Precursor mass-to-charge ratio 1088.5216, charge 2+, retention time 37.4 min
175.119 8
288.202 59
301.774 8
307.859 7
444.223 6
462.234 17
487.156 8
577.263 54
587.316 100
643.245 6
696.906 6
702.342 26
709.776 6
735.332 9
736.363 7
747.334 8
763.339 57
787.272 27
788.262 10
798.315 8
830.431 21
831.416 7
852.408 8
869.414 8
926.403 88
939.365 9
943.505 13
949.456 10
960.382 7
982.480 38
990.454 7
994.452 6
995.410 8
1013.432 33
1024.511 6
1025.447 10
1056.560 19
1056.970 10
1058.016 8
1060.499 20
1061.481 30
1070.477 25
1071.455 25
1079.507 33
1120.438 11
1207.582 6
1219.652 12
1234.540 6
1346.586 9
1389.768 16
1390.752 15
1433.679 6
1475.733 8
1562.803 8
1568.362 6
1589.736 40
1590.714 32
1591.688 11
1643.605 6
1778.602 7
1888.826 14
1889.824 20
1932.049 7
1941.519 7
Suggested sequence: PDGGC(cam)QGDGIYLIKDPSDIR, probability 0.99
PTMs: carbamidomethylation on C5 | Molecular formula: C92H146N26O33S | Calculated monoisotopic mass: 2175.0266 Da | Share of listed intensity explained: 41%
Identified fragments:
175.119 8 y1
288.202 59 y2
301.774 8 unassigned
307.859 7 unassigned
444.223 6 unassigned
462.234 17 unassigned
487.156 8 b5
577.263 54 unassigned
587.316 100 y5
643.245 6 unassigned
696.906 6 unassigned
702.342 26 y6
709.776 6 unassigned
735.332 9 unassigned
736.363 7 unassigned
747.334 8 unassigned
763.339 57 unassigned
787.272 27 b8
788.262 10 unassigned
798.315 8 unassigned
830.431 21 y7
831.416 7 unassigned
852.408 8 unassigned
869.414 8 unassigned
926.403 88 unassigned
939.365 9 b10-H2O
943.505 13 y8
949.456 10 unassigned
960.382 7 unassigned
982.480 38 y18^2
990.454 7 unassigned
994.452 6 unassigned
995.410 8 unassigned
1013.432 33 unassigned
1024.511 6 unassigned
1025.447 10 unassigned
1056.560 19 unassigned
1056.970 10 unassigned
1058.016 8 unassigned
1060.499 20 unassigned
1061.481 30 unassigned
1070.477 25 unassigned
1071.455 25 unassigned
1079.507 33 precursor-H2O^2
1120.438 11 b11
1207.582 6 unassigned
1219.652 12 y10
1234.540 6 unassigned
1346.586 9 b13
1389.768 16 y12
1390.752 15 unassigned
1433.679 6 unassigned
1475.733 8 unassigned
1562.803 8 unassigned
1568.362 6 unassigned
1589.736 40 b15
1590.714 32 unassigned
1591.688 11 unassigned
1643.605 6 unassigned
1778.602 7 unassigned
1888.826 14 b18
1889.824 20 b18 M+1
1932.049 7 unassigned
1941.519 7 unassigned

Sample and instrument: The sample: run type: standard. The method of fragmentation was HCD. No biological sample was used; the peptides were synthesised.